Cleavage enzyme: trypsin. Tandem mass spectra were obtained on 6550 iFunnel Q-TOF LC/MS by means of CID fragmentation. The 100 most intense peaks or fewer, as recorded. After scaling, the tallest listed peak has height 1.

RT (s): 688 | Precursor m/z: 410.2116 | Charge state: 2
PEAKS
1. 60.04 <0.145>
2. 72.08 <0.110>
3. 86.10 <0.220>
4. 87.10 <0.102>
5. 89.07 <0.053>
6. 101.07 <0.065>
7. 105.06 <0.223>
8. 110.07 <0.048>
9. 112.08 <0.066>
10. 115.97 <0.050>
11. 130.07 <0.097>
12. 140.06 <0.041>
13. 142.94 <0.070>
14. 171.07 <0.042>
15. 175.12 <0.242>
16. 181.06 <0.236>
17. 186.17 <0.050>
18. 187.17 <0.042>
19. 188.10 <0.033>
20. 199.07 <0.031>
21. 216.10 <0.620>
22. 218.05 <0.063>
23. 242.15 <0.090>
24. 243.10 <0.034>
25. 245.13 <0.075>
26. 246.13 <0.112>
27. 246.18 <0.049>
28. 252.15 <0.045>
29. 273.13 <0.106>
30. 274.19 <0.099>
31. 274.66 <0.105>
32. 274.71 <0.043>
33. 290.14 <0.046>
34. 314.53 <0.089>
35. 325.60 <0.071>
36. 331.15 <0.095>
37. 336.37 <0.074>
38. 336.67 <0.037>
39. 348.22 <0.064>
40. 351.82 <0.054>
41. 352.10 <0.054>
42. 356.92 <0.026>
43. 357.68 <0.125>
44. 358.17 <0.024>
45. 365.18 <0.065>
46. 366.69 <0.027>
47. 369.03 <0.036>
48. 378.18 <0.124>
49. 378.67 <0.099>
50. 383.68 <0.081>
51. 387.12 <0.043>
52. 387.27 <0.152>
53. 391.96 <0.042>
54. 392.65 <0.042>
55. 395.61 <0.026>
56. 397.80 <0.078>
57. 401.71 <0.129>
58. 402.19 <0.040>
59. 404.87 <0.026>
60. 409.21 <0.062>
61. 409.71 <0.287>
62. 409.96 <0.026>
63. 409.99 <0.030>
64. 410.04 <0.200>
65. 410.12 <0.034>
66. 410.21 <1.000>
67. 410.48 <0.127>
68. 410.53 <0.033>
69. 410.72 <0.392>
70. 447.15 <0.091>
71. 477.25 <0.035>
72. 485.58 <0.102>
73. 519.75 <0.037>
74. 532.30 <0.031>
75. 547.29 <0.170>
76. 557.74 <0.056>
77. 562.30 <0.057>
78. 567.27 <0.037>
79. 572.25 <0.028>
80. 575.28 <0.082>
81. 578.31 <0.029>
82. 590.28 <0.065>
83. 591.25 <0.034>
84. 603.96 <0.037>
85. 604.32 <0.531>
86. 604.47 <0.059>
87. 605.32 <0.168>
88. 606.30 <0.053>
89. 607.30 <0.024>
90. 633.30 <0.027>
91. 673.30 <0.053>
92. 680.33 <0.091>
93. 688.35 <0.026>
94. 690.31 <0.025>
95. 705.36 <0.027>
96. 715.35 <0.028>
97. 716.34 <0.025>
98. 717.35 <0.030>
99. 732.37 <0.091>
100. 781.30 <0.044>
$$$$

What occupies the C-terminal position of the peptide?
R (arginine).

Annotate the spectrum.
{"175.12": "y1", "274.19": "y2", "387.27": "y3", "547.29": "y4", "604.32": "y5", "732.37": "y6", "366.69": "y6++", "216.10": "b2", "715.35": "y6-NH3", "358.17": "y6-NH3++", "199.07": "b2-NH3", "188.10": "a2", "245.13": "a3", "72.08": "immonium V", "86.10": "immonium L/I", "101.07": "immonium Q"}

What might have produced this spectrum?
  SQGC(cam)IVR (prob. 99%)

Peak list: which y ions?
y1, y2, y3, y4, y5 and y6.

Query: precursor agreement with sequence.
Error in ppm: +2.2 (calculated m/z 410.2107).

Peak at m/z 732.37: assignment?
m/z: 732.37 | Ion: y6 | Description: the last 6 residues (QGCIVR), charge 1+

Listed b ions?
b2.